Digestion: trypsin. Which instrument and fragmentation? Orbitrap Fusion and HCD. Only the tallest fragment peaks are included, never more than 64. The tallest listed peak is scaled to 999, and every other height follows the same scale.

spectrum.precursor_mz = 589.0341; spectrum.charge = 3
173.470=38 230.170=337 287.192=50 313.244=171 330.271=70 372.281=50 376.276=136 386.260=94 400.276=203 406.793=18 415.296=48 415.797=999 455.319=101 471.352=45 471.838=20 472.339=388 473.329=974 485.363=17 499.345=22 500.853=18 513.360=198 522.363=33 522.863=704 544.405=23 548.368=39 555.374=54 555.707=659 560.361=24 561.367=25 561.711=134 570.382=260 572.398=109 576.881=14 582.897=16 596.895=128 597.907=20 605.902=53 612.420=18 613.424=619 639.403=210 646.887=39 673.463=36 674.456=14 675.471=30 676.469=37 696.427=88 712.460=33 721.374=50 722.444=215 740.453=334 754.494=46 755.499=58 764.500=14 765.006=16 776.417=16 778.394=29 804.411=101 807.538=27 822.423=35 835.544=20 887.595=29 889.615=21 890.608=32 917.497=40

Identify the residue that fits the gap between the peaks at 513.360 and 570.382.
Gap 57.022: glycine (G), residue mass 57.021.

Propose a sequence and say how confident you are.
[TMT6plex]-GLLGC[Trioxidation]TIK[TMT6plex]PK[TMT6plex]
Confidence: good

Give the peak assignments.
415.80 -> y3(2+), 473.33 -> y2, 522.86 -> y5(2+), 472.34 -> y4(2+), 230.17 -> tag ion, 570.38 -> b4, 400.28 -> b2, 513.36 -> b3, 376.28 -> y1, 572.40 -> int(TIK[TMT6plex]), 455.32 -> y2-H2O, 804.41 -> b6-H2O, 372.28 -> a2, 721.37 -> b5, 287.19 -> b1, 471.35 -> int(IK[TMT6plex]), 917.50 -> b7-H2O, 646.89 -> b8(2+), 822.42 -> b6, 485.36 -> a3

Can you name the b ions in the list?
b1, b2, b3, b4, b5, b6 and b8.